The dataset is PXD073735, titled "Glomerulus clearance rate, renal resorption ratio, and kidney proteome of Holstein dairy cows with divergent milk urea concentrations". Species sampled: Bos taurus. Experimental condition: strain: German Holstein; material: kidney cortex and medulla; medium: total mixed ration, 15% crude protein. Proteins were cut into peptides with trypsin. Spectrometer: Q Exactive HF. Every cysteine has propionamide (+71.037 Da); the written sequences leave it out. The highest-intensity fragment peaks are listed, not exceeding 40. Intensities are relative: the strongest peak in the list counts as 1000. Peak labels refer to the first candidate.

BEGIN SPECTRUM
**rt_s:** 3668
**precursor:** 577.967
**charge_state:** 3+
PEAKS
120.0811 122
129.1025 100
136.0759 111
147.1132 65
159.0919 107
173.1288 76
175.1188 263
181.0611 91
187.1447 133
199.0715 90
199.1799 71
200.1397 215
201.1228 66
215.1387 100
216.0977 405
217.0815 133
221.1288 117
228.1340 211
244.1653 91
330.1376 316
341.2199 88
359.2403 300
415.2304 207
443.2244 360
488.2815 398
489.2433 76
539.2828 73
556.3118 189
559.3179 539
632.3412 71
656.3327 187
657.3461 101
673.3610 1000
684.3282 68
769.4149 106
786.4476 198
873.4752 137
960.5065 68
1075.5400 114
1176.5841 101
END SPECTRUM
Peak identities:
673.3610,y6
559.3179,y5
216.0977,b2
488.2815,y4
443.2244,b4
330.1376,b3
359.2403,y3
175.1188,y1
200.1397,internal-NI-CO
228.1340,internal-NI
415.2304,a4
786.4476,y7
556.3118,b5
656.3327,y6-NH3
873.4752,y8
217.0815,internal-TD
187.1447,internal-IT-CO
1075.5400,y10
769.4149,y7-NH3
1176.5841,y11
657.3461,b6
215.1387,internal-IT
199.0715,b2-NH3
341.2199,internal-NII
173.1288,internal-SL-CO
539.2828,b5-NH3
960.5065,y9
201.1228,internal-SL
Top hit: SQNIITDSSLNAEAIR (confidence 0.99)
Mods: none; Matched intensity: 85%; Bonds covered: 13 of 15; Source protein: Spectrin beta chain (SPTBN1, A0A3Q1MXU7); Measured neutral mass: 1730.879 Da